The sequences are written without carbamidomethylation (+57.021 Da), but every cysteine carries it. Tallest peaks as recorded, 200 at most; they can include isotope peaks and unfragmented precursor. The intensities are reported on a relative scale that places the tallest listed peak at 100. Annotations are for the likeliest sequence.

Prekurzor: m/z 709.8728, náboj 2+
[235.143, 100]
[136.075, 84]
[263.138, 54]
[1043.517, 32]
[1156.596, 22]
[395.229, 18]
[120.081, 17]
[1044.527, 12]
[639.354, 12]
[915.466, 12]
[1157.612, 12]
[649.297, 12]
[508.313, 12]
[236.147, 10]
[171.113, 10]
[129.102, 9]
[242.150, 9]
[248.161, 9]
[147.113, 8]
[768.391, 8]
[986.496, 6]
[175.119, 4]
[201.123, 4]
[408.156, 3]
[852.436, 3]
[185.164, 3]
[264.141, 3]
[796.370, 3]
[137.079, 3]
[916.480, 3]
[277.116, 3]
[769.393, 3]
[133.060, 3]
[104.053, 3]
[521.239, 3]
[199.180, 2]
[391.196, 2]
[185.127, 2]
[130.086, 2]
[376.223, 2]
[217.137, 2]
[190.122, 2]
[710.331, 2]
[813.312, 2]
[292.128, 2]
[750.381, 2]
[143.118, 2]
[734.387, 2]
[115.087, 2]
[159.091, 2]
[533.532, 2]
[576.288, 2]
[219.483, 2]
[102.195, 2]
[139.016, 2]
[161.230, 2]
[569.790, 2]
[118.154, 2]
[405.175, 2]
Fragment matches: 147.113 (y1), 248.161 (y2), 395.229 (y3), 508.313 (y4), 639.354 (y5), 768.391 (y6), 915.466 (y7), 986.496 (y8), 1043.517 (y9), 1156.596 (y10), 263.138 (b2), 376.223 (b3), 129.102 (y1-H2O), 130.086 (y1-NH3), 750.381 (y6-H2O), 235.143 (a2), 143.118 (int. IG-CO), 171.113 (int. IG), 242.150 (int. IGA), 277.116 (int. FE), 405.175 (int. GAFE), 408.156 (int. FEM), 521.239 (int. FEML), 104.053 (M immonium), 120.081 (F immonium), 136.075 (Y immonium), 137.079 (Y immonium iso1), 236.147 (a2 iso1), 264.141 (b2 iso1), 769.393 (y6 iso1), 1044.527 (y9 iso1)
Best match: YVIGAFEMLFTK (99%)
Calculated monoisotopic mass: 1417.7316 Da | Cleavages seen: 10 of 11 | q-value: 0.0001

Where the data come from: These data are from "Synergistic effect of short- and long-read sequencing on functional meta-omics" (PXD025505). Conditions of this sample: organism: human gut metagenome; material: feces; clinical group: healthy; extract: protein fraction from sequential DNA/RNA/protein extraction, in-gel tryptic digest. Protease used: trypsin. Data acquired on Q Exactive HF.